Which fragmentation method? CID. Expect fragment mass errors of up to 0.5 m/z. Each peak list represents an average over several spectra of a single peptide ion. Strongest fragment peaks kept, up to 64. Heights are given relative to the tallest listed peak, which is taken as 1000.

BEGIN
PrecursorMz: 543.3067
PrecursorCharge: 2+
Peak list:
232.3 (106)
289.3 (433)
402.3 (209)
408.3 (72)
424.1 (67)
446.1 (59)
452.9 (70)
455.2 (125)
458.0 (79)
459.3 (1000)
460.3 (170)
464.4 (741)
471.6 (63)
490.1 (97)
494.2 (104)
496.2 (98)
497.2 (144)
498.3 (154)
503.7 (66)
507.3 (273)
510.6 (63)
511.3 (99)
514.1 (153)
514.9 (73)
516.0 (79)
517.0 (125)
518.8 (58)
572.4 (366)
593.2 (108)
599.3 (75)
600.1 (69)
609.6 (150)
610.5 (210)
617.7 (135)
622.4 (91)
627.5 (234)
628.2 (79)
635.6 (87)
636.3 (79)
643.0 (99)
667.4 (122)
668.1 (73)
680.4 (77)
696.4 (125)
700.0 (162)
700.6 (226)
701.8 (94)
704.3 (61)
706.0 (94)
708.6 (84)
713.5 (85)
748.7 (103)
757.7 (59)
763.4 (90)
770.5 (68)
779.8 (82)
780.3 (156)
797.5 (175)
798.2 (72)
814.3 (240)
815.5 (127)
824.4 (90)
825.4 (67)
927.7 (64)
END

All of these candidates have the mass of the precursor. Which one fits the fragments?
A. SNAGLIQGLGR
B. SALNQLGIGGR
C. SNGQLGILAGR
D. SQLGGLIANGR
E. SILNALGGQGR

B fits best.

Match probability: 99%
Fragment assignments:
| m/z | ion |
|---|---|
| 232.3 | y_2 |
| 289.3 | y_3 |
| 402.3 | y_4 |
| 459.3 | y_5 |
| 572.4 | y_6 |
| 700.6 | y_7 |
| 814.3 | y_8 |
| 927.7 | y_9 |
| 464.4 | y_9^2+ |
| 627.5 | b_6 |
| 797.5 | b_8 |
| 496.2 | b_5-18 |
| 497.2 | b_5-17 |
| 667.4 | b_7-17 |
| 599.3 | a_6 |
| 460.3 | y_5 isotope |